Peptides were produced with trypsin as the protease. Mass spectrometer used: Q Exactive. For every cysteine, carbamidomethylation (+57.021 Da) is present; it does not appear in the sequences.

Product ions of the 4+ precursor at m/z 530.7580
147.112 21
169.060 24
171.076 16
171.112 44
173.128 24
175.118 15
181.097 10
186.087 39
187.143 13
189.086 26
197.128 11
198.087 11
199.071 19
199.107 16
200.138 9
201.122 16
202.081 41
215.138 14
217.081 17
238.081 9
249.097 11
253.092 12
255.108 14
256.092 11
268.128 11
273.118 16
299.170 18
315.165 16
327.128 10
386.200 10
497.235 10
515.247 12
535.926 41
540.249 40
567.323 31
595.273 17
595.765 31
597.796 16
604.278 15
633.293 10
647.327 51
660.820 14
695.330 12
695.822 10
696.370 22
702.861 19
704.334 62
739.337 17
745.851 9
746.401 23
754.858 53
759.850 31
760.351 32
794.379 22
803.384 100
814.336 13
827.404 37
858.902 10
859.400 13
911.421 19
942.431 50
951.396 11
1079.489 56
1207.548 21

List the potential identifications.
LGQSEPTSLQHDMETYRK
Estimated confidence: 99%

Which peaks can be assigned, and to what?
147.11 = y1, 567.32 = y4, 696.37 = y5, 827.40 = y6, 942.43 = y7, 1079.49 = y8, 540.25 = y8^2, 1207.55 = y9, 604.28 = y9^2, 660.82 = y10^2, 704.33 = y11^2, 754.86 = y12^2, 803.38 = y13^2, 535.93 = y13^3, 911.42 = y15^2, 171.11 = b2, 299.17 = b3, 386.20 = b4, 515.25 = b5, 595.77 = y9-NH3^2, 695.82 = y11-NH3^2, 745.85 = y12-H2O^2, 794.38 = y13-H2O^2, 858.90 = y14-H2O^2, 859.40 = y14-NH3^2, 497.24 = b5-H2O, 595.27 = b6-NH3, 695.33 = b7-H2O, 171.08 = internal-TS-H2O, 173.13 = internal-SL-CO, 181.10 = internal-PT-H2O, 186.09 = internal-GQ, 189.09 = internal-TS, 199.07 = internal-SE-H2O, 199.11 = internal-PT, 201.12 = internal-SL, 217.08 = internal-SE, 253.09 = internal-HD, 255.11 = internal-GQS-H2O, 273.12 = internal-GQS